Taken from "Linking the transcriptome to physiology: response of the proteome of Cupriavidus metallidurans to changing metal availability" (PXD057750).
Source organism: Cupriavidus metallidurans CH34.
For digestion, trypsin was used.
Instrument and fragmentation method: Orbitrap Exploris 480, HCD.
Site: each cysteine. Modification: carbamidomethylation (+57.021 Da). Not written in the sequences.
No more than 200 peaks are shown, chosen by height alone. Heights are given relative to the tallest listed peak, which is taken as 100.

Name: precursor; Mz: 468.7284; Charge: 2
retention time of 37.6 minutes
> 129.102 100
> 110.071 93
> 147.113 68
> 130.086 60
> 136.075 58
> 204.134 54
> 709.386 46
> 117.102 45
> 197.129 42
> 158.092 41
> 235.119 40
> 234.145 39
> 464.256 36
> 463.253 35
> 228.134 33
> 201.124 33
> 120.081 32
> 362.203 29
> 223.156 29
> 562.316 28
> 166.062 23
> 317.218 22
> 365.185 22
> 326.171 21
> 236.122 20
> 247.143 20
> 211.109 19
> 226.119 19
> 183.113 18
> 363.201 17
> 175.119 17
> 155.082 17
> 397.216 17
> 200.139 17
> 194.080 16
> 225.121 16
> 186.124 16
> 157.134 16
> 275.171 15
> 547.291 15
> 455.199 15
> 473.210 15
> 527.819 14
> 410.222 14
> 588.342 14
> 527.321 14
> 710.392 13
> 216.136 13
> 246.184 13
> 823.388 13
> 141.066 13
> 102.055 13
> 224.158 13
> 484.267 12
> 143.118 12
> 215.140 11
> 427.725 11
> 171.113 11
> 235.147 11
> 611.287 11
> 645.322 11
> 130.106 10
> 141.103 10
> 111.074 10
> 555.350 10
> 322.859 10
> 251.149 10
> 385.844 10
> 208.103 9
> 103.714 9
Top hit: [-18.0106]-ELTM[+15.9949]VMSK
Conf.: 75%
Neutral mass: 935.442 Da
Fragment ions: 102.06 (imm(E)), 129.10 (y_1-H2O+), 130.09 (y_1-NH3+), 130.11 (y_1-H2O+ isotope), 147.11 (y_1+), 197.13 (a_2+), 216.14 (y_2-H2O+), 225.12 (b_2+), 234.15 (y_2+), 235.15 (y_2+ isotope), 326.17 (b_3+), 365.19 (y_3+), 455.20 (b_4-H2O+), 464.26 (y_4+), 473.21 (b_4+), 547.29 (y_5-CH4SO+), 611.29 (y_5+)